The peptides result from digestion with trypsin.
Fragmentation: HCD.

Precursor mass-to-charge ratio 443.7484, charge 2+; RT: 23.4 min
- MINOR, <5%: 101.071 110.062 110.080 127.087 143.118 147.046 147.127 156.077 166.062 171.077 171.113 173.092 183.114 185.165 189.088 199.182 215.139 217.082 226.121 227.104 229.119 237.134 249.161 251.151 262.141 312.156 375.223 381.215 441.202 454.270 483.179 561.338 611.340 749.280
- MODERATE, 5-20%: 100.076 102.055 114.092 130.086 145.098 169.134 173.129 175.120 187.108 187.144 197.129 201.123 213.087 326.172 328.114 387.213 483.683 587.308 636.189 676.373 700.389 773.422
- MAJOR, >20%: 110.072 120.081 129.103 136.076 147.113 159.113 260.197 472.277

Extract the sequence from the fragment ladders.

For the precursor at m/z 443.7484 in charge state 2+, the neutral mass is 885.482 Da.

The y ions, taken from the C-terminus, build up from water plus a proton (19.018):
y1 147.113: +128.095 = K
y2 260.197: +113.084 = L/I
y3 375.223: +115.026 = D
y4 472.277: +97.054 = P
y5 587.308: +115.031 = D
y6 700.389: +113.081 = L/I
Delta (MH+ - last y): 186.10 = a gap, perhaps S + V

Sequence with mass gaps: <gap 186.10>LDPDLK. Each L may be isoleucine.

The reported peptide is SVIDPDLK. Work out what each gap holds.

186.10 = SV (calculated 186.100)
Whole peptide: calculated 885.481 Da, measured 885.482.

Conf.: confident
Interpreted peaks: a2 = 159.113 | y4 = 472.277 | y1-H2O = 129.103 | y1 = 147.113 | y2 = 260.197 | y6 = 700.389 | b2 = 187.108 | y1-NH3 = 130.086 | internal DP = 213.087 | internal ID-CO = 201.123 | y5 = 587.308 | internal IDP = 326.172 | internal DPD = 328.114 | internal ID = 229.119 | y4-H2O = 454.270 | y3 = 375.223